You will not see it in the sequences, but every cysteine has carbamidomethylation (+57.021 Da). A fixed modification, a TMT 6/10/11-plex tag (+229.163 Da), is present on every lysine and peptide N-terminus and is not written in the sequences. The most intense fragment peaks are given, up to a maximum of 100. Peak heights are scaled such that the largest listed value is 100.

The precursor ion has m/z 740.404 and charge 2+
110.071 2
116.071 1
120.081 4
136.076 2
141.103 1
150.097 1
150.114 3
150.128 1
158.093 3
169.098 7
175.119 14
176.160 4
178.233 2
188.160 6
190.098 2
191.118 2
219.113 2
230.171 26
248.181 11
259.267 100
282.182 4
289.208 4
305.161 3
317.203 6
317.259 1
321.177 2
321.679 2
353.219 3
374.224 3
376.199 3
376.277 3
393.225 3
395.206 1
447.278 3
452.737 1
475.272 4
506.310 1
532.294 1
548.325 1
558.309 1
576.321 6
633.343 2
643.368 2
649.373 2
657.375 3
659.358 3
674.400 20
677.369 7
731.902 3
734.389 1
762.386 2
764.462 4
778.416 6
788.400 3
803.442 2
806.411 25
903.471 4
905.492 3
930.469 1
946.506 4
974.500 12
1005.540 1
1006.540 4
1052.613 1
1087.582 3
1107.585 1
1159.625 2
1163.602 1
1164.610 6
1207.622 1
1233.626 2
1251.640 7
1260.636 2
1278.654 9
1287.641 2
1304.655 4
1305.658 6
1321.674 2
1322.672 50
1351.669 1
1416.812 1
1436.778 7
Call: SGTTTEPAIAFR [0.99]
Calculated monoisotopic mass: 1478.7932 Da; Explained intensity: 40%; Backbone bonds with an ion: 10 of 11; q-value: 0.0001; Protein match: Glucose-6-phosphate isomerase (pgi, P80860); Location: 145-156; Organism: Bacillus subtilis; Neutral mass: 1478.793 Da; Residues whose order the peaks leave open: A10-F11
Explained peaks: 230.17 whole tag, 806.41 b6, 674.40 y6, 175.12 y1, 974.50 b8, 677.37 b5, 576.32 b4, 778.42 a6, 317.20 b1, 282.18 int(PAI), 289.21 a1, 120.08 F immonium, 475.27 b3, 903.47 b7, 946.51 a8, 659.36 b5-18, 158.09 y1-17, 305.16 y2-17, 353.22 int(PAIA), 657.38 y6-17, 447.28 a3, 374.22 b2, 393.23 y3, 376.20 y3-17, 1087.58 b9, 788.40 b6-18, 649.37 a5, 803.44 y7, 548.33 a4, 1163.60 y11, 558.31 b4-18, 506.31 y4, 1005.54 y9

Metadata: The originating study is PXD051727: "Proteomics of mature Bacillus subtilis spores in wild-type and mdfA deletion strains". Biological source: Bacillus subtilis PY79. Enzyme used for proteolysis: trypsin. Source instrument: Orbitrap Fusion.